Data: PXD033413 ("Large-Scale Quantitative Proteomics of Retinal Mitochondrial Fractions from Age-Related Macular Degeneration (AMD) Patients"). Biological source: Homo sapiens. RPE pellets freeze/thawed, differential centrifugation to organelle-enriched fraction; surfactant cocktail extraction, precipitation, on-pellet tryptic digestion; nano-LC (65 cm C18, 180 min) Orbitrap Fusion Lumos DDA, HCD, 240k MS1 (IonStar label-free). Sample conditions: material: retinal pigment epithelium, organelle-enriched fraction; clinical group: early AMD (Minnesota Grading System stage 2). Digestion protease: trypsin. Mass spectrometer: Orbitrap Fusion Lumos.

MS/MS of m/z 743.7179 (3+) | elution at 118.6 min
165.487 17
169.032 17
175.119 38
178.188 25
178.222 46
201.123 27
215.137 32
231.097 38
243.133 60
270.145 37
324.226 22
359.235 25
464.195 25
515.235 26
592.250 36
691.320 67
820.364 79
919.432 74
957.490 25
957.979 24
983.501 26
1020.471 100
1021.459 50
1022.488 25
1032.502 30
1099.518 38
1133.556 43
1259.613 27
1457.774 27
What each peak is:
175.119 → y1
201.123 → int TV
215.137 → a2
243.133 → b2
324.226 → int PLL
464.195 → y3
592.250 → y4
691.320 → y5
820.364 → y6
919.432 → y7
983.501 → b9
1020.471 → y8
1133.556 → y9
Plausible peptides:
  IEEVSNTPLLLTVEVQEC[+57.0215]R (prob. 99%)
Modified residues: carbamidomethylation on C18; Monoisotopic mass: 2228.1358 Da; Precursor error: -1.8 ppm; Explained intensity: 57%; Bonds covered: 10 of 18; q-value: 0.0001; Species: Homo sapiens; Neutral mass: 2228.132 Da; Order not shown by the fragments: I1-E2, E3-L9, E17-C18